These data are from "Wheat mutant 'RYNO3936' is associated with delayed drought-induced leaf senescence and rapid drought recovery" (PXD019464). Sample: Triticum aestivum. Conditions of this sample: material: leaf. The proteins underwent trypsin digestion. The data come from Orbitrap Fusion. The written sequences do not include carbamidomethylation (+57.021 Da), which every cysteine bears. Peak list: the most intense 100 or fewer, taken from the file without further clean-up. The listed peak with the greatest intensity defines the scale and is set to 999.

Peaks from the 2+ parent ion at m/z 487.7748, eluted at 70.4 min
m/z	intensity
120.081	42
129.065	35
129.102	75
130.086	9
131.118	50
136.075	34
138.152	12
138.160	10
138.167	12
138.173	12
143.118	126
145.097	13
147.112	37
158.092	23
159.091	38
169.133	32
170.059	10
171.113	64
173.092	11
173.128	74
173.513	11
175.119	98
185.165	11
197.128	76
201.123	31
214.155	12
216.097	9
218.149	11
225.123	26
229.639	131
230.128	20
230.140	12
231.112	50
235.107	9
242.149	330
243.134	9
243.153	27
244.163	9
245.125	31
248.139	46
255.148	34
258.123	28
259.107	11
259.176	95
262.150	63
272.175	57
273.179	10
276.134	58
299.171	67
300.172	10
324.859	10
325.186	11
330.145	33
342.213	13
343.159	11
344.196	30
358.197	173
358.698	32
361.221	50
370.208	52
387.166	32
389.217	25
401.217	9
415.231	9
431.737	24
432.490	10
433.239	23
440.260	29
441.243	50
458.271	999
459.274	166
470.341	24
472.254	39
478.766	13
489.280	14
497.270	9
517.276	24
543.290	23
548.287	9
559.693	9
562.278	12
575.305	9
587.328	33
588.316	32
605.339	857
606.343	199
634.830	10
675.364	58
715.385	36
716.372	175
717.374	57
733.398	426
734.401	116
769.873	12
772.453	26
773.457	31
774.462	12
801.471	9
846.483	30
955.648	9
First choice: AGLQFPVSR (99%)
Chemical formula: C44H71N13O12; Calculated mass: 973.5345 Da; Precursor mass error: +0.5 ppm; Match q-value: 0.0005; Observed mass: 973.535 Da; Residues whose order the peaks leave open: A1-G2
Peak assignments: 458.271 (y4) | 605.339 (y5) | 733.398 (y6) | 242.149 (b3) | 606.343 (y5 M+1) | 716.372 (y6-NH3) | 358.197 (y6-H2O++) | 459.274 (y4 M+1) | 229.639 (y4++) | 143.118 (int(GL-CO)) | 734.401 (y6 M+1) | 175.119 (y1) | 197.128 (int(PV)) | 299.171 (int(GLQ)) | 171.113 (int(GL)) | 262.150 (y2) | 276.134 (int(QF)) | 717.374 (y6-NH3 M+1) | 370.208 (b4) | 441.243 (y4-NH3) | 361.221 (y3) | 248.139 (int(QF-CO)) | 120.081 (imm. F) | 472.254 (int(QFPV)) | 715.385 (y6-H2O) | 129.065 (b2) | 587.328 (y5-H2O) | 358.698 (y6-H2O++ M+1) | 169.133 (int(PV-CO)) | 588.316 (y5-NH3) | 245.125 (y2-NH3) | 344.196 (y3-NH3) | 846.483 (y7) | 440.260 (y4-H2O) | 243.153 (b3 M+1) | 389.217 (int(LQF)) | 517.276 (b5) | 158.092 (y1-NH3) | 489.280 (a5) | 342.213 (a4) | 478.766 (p-H2O++) | 214.155 (a3) | 230.140 (y4++ M+1) | 300.172 (int(GLQ) M+1) | 415.231 (y7-NH3++)